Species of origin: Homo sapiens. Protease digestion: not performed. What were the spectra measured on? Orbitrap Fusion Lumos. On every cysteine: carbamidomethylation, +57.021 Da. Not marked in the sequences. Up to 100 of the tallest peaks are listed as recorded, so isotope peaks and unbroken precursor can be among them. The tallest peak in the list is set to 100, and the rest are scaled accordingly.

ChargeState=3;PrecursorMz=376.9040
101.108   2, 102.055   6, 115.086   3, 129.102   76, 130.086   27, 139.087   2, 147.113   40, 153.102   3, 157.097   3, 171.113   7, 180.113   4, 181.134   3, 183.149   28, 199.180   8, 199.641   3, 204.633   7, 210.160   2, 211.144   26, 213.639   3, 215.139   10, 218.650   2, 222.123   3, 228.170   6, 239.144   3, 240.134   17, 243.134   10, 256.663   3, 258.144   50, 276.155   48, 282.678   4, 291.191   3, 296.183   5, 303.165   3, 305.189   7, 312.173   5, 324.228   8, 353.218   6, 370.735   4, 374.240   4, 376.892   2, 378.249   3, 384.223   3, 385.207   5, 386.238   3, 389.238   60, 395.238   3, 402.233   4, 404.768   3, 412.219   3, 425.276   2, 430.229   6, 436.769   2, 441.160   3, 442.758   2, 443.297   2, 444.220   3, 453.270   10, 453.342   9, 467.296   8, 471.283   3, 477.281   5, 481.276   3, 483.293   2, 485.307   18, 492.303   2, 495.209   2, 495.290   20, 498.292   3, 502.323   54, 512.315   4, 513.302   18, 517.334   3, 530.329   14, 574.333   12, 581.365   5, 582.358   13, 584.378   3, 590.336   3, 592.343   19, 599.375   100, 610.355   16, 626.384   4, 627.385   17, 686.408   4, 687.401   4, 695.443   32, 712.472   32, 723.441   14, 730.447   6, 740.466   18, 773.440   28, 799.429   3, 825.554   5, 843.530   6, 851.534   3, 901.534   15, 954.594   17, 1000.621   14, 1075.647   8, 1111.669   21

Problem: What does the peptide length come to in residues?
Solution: Residues: 10.

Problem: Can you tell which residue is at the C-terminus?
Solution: Lysine (K)

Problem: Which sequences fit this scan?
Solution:
* KVKSSPLIEK, probability 99%

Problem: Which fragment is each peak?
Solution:
a1 101.11
imm E 102.06
y1-H2O 129.10
y1-NH3 130.09
y1 147.11
b2-H2O 210.16
b2-NH3 211.14
b4-NH3 2+ 213.64
internal-IE-CO 215.14
b2 228.17
internal-IE 243.13
b5-H2O 2+ 256.66
y2-H2O 258.14
y2 276.16
internal-KSS 303.17
b6-H2O 2+ 305.19
internal-PLI 324.23
b7 2+ 370.74
internal-SSPL 385.21
y3 389.24
internal-VKSS 402.23
y8-NH3 2+ 442.76
b4 443.30
internal-PLIE 453.27
y4 502.32
b5-H2O 512.32
b5-NH3 513.30
b5 530.33
y5-H2O 581.37
y5 599.38
b6-NH3 610.36
b6 627.39
y6 686.41
a7 712.47
b7-NH3 723.44
b7 740.47
y7 773.44
y8 901.53